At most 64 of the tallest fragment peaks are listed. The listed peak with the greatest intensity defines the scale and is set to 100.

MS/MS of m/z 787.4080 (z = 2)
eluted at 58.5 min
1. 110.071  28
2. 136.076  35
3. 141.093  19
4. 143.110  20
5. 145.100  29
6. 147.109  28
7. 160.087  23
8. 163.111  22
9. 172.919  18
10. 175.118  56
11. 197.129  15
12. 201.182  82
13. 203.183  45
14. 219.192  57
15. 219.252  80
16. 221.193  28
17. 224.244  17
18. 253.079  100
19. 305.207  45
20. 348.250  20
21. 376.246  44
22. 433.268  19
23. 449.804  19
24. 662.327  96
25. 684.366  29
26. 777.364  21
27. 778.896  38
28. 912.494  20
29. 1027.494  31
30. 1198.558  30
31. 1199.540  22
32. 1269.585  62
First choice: [iTRAQ8plex]-AGNHIDIMNER (confidence 0.99)
Modifications: an iTRAQ 8-plex tag on the N-terminus
Calculated mass: 1572.7985 Da
Mass error: +1.9 ppm
Matched intensity: 36%
Backbone bonds with an ion: 7 of 10
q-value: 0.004
Measured neutral mass: 1572.801 Da
Order taken from the database: I7-E10
Assigned peaks: y1 at 175.118, y5 at 662.327, y6 at 777.364, y8 at 1027.494, y10 at 1198.558, b1 at 376.246, b2 at 433.268, b4 at 684.366, b6 at 912.494, a1 at 348.250, prec-NH3++ at 778.896, imm H at 110.071

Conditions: The specimen is from Penaeus vannamei. Sample details: material: hepatopancreas; treatment: white spot syndrome virus infection; time: 12 h post infection. The digest was prepared with trypsin. Mass spectrometer used: Q Exactive HF.